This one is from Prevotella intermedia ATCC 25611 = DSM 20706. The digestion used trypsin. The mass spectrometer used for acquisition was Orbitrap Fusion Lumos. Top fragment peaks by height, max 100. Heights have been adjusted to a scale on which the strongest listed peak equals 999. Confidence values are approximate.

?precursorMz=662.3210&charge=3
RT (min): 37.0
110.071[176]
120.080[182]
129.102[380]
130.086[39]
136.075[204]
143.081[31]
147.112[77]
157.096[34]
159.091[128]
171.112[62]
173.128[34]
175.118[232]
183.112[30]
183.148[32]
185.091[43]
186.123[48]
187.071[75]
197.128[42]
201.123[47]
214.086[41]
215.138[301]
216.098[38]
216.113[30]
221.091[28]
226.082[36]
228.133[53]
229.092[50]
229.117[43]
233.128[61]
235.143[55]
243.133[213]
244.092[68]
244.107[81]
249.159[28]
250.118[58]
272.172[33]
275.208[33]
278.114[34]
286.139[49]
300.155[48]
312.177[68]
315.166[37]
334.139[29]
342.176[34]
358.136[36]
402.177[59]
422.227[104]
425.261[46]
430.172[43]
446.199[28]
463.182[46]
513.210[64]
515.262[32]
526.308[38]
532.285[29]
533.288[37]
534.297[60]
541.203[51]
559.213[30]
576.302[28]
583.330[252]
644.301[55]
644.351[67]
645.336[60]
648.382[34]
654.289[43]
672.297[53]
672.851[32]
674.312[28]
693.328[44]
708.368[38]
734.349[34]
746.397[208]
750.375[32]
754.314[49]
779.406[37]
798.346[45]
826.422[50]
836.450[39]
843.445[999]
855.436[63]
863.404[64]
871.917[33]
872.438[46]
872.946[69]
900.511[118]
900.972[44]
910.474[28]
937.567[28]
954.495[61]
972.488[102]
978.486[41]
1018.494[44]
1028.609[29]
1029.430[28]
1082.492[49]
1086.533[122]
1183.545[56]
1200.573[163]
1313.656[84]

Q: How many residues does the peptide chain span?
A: Length: 17 residues.

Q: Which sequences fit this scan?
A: IEGEGWLNNEPYGTIHR (near certain, 99%)

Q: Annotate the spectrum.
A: immonium H (110.071), immonium Y (136.075), immonium W (159.091), y1+ (175.118), int EG (187.071), a2+ (215.138), int NE-CO (216.098), int GW-CO (216.113), int YG (221.091), int NE-H2O (226.082), int LN (228.133), int NN (229.092), b2+ (243.133), int NE (244.092), int GW (244.107), b3+ (300.155), y2+ (312.177), int LNN (342.176), int NNE (358.136), y7++ (422.227), y3+ (425.261), int GEGW (430.172), y4+ (526.308), y5+ (583.330), a6+ (644.301), b6-H2O+ (654.289), b6+ (672.297), y6+ (746.397), y12++ (750.375), y7-NH3+ (826.422), y7+ (843.445), y15-NH3++ (863.404), y15++ (871.917), y8+ (972.488), y9+ (1086.533), y10-NH3+ (1183.545), y10+ (1200.573), y11+ (1313.656)

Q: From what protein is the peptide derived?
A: GNAT family acetyltransferase (CTM58_02595, A0A2M8TT14), residues 88 to 104; it is shared, with other genes numbering 8.

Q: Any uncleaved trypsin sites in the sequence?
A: It has none.

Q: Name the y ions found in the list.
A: y1, y2, y3, y4, y5, y6, y7, y8, y9, y10, y11, y12 and y15.

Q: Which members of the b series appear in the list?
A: b2, b3 and b6.